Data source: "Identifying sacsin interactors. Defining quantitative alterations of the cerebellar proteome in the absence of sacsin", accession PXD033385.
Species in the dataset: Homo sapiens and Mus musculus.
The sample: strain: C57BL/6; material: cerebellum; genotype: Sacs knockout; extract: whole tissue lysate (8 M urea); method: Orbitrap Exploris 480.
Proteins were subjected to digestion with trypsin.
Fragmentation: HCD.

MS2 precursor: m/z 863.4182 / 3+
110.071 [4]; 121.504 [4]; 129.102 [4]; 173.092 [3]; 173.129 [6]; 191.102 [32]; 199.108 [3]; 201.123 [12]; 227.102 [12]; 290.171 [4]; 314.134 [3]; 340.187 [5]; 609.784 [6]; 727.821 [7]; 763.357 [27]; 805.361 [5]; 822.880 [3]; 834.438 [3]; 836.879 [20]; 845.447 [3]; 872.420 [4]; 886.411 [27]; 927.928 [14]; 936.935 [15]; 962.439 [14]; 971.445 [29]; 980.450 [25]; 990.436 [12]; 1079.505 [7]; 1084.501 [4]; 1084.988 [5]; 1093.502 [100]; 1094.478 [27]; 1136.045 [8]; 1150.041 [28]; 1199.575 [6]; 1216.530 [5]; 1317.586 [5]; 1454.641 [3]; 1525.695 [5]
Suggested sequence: NFTGRNDANPETHAFVTSPEIVTA (almost certain)
Mods: none
Formula: C112H170N32O39
Monoisotopic mass: 2587.2303 Da
Precursor mass error: +1.0 ppm
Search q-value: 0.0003
Observed mass: 2587.233 Da
Order not shown by the fragments: N1-D7, A8-N9, P10-E11, P19-E20, T23-A24
Peak annotations: y2 191.10, y3 290.17, b7 805.36, b9 990.44, b11 1216.53, b12 1317.59, b13 1454.64, b13^2+ 727.82, b14 1525.70, b15^2+ 836.88, b16^2+ 886.41, b17^2+ 936.94, b18^2+ 980.45, b20^2+ 1093.50, b21^2+ 1150.04, b22^2+ 1199.58, y2-18 173.09, b17-18^2+ 927.93, b18-18^2+ 971.45, b20-18^2+ 1084.50, b20-17^2+ 1084.99, a9 962.44, internal VT-28 173.13, internal PE-28 199.11, internal VT 201.12, internal PE 227.10, internal SPE 314.13, internal PEI 340.19, imm. H 110.07